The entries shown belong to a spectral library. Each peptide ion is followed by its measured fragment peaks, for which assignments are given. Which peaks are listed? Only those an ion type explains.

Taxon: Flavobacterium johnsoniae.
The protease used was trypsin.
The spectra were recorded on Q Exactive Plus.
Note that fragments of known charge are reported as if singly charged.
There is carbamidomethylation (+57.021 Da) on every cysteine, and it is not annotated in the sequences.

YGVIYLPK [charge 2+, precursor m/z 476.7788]
70.07	60	imm P
72.08	342	imm V
84.08	62	imm K-NH3
86.10	250	imm L/I
129.10	96	y1-H2O
136.08	999	imm Y
147.11	73	y1
193.10	58	a2
221.09	221	b2
226.15	63	y2-H2O
244.17	529	y2
249.16	72	internal IY-CO
270.18	73	internal GVI
277.15	61	internal IY
320.16	61	b3
357.25	68	y3
376.22	41	internal VIY
405.25	55	a4
433.24	123	b4
520.31	102	y4
633.40	164	y5
732.46	56	y6
789.48	165	y7
Reliability: very strong, 99%

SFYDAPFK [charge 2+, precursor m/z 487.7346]
70.07	184	imm P
84.08	83	imm K-NH3
120.08	227	imm F
129.10	118	y1-H2O
130.09	41	y1-NH3
136.08	255	imm Y
141.10	61	internal AP-CO
147.11	137	y1
169.10	53	internal AP
207.11	999	a2
217.13	35	internal PF-CO
235.11	94	b2
245.13	45	internal PF
279.10	26	internal YD
294.18	43	y2
391.23	290	y3
462.27	239	y4
577.29	219	y5
740.36	376	y6
Reliability: very strong, 99%

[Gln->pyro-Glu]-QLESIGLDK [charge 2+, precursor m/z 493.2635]
84.04	177	a1
84.08	188	imm K-NH3
86.10	999	imm L/I
102.06	411	imm E
129.10	179	y1-H2O
147.11	245	y1
197.13	533	a2
225.12	144	b2
262.14	361	y2
375.22	89	y3
423.18	103	b4-H2O
432.24	869	y4
545.33	111	y5
632.36	241	y6
Reliability: very strong, 99%

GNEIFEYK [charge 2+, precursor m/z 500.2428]
84.08	557	imm K-NH3
86.10	999	imm L/I
87.06	176	imm N
120.08	552	imm F
129.10	453	y1-H2O
136.08	484	imm Y
147.11	367	y1
172.07	199	b2
277.12	213	internal FE
284.09	227	b3-NH3
301.11	148	b3
310.18	241	y2
586.29	516	y4
Reliability: very strong, 99%